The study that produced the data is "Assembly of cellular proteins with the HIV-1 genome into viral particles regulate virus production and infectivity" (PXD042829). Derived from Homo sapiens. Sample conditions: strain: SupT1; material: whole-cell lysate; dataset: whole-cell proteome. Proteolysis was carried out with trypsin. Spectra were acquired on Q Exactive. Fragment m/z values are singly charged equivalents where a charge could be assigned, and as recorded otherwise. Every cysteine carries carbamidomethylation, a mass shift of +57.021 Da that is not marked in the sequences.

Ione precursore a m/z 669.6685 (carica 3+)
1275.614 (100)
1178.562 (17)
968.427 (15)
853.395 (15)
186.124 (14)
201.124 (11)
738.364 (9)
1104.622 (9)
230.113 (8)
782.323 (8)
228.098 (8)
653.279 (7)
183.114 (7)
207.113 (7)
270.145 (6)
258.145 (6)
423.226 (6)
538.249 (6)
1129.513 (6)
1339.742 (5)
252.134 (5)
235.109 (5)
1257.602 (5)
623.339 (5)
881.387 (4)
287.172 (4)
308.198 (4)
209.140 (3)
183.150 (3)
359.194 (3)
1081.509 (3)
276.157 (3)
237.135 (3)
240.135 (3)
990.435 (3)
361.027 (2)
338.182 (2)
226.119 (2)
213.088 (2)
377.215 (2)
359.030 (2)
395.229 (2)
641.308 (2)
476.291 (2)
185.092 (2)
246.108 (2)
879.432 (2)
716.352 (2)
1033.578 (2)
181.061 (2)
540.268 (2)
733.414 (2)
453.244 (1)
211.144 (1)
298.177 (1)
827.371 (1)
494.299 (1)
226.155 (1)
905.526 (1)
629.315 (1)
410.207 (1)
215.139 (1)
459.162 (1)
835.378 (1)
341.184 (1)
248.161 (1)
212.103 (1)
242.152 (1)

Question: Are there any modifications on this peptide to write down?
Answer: No reportable modification.

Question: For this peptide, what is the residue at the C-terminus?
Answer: That is lysine (K).

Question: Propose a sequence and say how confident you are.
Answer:
1. LSSASTGKPPLSVEDDFEK	confident

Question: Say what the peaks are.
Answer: y_11 1275.614; y_10 1178.562; y_8 968.427; GK internal 186.124; b_2 201.124; y_6 782.323; SSA-18 internal 228.098; y_5 653.279; b_2-18 183.114; b_3-18 270.145; y_2-18 258.145; y_3 423.226; y_4 538.249; y_11-18 1257.602; PPLSVE internal 623.339; y_7 881.387; TGK internal 287.172; PPL internal 308.198; PL-28 internal 183.150; b_4 359.194; y_9 1081.509; y_2 276.157; PPLS internal 395.229; SSA internal 246.108; PL internal 211.144; PLS internal 298.177; PPLSV internal 494.299; KP internal 226.155; b_4-18 341.184

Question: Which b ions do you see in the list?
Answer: b2 and b4.